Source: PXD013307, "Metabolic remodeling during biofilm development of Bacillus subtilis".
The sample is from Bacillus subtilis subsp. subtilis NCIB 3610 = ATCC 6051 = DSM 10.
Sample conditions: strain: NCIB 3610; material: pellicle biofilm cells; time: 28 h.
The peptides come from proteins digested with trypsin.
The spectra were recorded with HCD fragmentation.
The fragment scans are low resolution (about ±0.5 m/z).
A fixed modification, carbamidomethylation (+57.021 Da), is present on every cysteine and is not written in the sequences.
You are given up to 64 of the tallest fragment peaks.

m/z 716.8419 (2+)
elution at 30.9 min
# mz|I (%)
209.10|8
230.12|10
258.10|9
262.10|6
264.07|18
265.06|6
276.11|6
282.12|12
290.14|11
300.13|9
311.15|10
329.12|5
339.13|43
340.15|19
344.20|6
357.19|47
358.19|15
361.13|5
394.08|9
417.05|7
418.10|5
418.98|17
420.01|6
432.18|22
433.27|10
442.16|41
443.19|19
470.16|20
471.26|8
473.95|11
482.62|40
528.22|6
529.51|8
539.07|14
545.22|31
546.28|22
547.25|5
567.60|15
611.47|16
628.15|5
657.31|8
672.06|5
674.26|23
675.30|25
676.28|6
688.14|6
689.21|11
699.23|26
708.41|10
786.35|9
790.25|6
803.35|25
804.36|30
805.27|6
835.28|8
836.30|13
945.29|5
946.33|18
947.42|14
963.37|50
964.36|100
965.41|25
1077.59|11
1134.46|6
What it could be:
  (pyro)-QTSGICEELREK: 0.99
PTMs: cyclisation to pyroglutamate on the N-terminus
Formula: C58H97N17O23S
Calculated monoisotopic mass: 1431.6664 Da
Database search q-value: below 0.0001
Protein: Glycerol kinase (glpK, P18157)
Species: Bacillus subtilis
Neutral mass: 1431.669 Da
Order not shown by the fragments: Q1-S3, E11-K12
Fragment ions: y7 = 963.37, b4 = 357.19, b4-H2O = 339.13, a5 = 442.16, y7^2+ = 482.62, y4 = 545.22, y6 = 803.35, y5 = 674.26, y3 = 432.18, b5 = 470.16, y7-NH3 = 946.33, b4 isotope = 358.19, b3-H2O = 282.12, y2-H2O = 258.10, y6-NH3 = 786.35, b3 = 300.13, b5 isotope = 471.26, y5-NH3 = 657.31, y4-NH3 = 528.22, y2 = 276.11, a4 = 329.12, y7-H2O = 945.29